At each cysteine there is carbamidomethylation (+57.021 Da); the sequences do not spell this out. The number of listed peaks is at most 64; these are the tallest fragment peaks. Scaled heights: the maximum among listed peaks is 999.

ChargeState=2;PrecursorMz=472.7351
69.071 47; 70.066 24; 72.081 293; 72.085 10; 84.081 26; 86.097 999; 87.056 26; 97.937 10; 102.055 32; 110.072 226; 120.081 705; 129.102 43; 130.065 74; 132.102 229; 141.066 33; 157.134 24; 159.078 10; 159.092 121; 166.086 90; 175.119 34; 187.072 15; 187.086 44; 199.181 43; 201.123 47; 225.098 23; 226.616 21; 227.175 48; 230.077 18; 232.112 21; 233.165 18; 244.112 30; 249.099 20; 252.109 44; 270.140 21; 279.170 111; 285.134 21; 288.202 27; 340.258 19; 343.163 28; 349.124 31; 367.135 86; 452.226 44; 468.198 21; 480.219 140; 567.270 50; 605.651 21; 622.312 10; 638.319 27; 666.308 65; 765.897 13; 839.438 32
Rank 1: HNDIWFI
Conf.: probable, 95%
Molecular formula: C46H61N11O11
Precursor mass error: +0.5 ppm
Backbone bonds with an ion: 5 of 6
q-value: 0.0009
From protein: HEBP2 protein (NEMVEDRAFT_v1g125664, A7SP48)
Neutral mass: 943.456 Da
Residues the ladder does not order: H1-N2
Fragment assignments:
86.097,imm. L/I
87.056,imm. N
110.072,imm. H
120.081,imm. F
132.102,y1
159.092,imm. W
230.077,internal-ND
252.109,b2
279.170,y2
343.163,internal-NDI
349.124,b3-H2O
367.135,b3
452.226,a4
480.219,b4

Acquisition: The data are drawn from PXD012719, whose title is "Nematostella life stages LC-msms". Sample origin: Nematostella vectensis. For digestion, trypsin was used. Mass spectrometer Q Exactive, fragmentation HCD.